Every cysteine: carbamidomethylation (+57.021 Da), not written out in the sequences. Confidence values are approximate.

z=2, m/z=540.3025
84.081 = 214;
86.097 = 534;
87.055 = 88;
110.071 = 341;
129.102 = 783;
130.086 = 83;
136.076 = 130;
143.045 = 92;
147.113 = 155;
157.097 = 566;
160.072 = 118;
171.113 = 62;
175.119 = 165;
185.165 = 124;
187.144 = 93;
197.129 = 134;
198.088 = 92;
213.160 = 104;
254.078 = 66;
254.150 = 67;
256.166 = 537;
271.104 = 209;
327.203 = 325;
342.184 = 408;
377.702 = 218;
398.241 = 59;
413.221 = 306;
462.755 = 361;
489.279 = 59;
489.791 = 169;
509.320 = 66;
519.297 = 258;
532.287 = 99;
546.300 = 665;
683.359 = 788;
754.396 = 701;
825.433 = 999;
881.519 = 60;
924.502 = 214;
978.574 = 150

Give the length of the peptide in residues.
It contains 10 residues.

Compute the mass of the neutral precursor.
The m/z less the proton mass (1.00728), all multiplied by 2, is 1078.590 Da.

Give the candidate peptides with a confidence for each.
(+42.01)-IVAAHGNSLR
Probability correct: 0.99
Other contenders: none close

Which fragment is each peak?
175.119,y1
489.279,y4
546.300,y5
683.359,y6
342.184,y6(2+)
754.396,y7
377.702,y7(2+)
825.433,y8
413.221,y8(2+)
924.502,y9
462.755,y9(2+)
171.113,internal VA
86.097,immonium L/I
87.055,immonium N
110.071,immonium H

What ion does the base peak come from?
The peak at m/z 825.433 comes from y8, that is, the last 8 residues (AAHGNSLR), charge 1+.